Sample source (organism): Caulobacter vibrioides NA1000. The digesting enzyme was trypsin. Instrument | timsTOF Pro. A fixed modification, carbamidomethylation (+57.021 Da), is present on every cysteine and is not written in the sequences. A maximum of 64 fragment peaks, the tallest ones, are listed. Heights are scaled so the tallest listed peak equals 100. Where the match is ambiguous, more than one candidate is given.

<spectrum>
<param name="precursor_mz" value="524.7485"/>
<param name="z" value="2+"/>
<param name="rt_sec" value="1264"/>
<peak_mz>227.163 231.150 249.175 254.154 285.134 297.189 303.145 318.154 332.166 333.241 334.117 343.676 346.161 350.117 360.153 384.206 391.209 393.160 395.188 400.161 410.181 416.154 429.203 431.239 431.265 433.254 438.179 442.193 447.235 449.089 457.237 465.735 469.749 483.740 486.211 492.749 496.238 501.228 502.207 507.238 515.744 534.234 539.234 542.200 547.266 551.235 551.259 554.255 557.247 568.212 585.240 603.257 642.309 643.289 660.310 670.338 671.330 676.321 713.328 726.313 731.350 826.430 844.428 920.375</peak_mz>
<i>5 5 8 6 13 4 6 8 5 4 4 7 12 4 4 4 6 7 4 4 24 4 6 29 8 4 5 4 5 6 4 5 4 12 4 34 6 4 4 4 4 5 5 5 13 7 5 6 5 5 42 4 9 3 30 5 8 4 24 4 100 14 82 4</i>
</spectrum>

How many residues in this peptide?
The peptide has 9 residues.

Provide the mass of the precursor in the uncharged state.
In daltons, 1047.482, from (m/z − 1.00728) × 2.

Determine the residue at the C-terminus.
Lysine, i.e. K.

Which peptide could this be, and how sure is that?
* GM(ox)IANDHFK, probability 99%

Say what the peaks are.
| m/z | ion |
|---|---|
| 431.239 | y3 |
| 660.310 | y5 |
| 731.350 | y6 |
| 844.428 | y7 |
| 496.238 | y8++ |
| 318.154 | b3 |
| 642.309 | y5-H2O |
| 643.289 | y5-NH3 |
| 713.328 | y6-H2O |
| 826.430 | y7-H2O |
| 486.211 | b5-NH3 |
| 554.255 | b6-CH4SO |
| 492.749 | precursor-CH4SO++ |
| 515.744 | precursor-H2O++ |
| 285.134 | int. HF |
| 332.166 | int. M(ox)IA |
| 400.161 | int. DHF |

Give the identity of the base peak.
At m/z 731.350: y6, corresponding to the last 6 residues (ANDHFK), charge 1+.

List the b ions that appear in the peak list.
b3.

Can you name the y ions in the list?
y3, y5, y6, y7 and y8.

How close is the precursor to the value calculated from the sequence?
By calculation the m/z is 524.7477, which means an error of +1.6 ppm.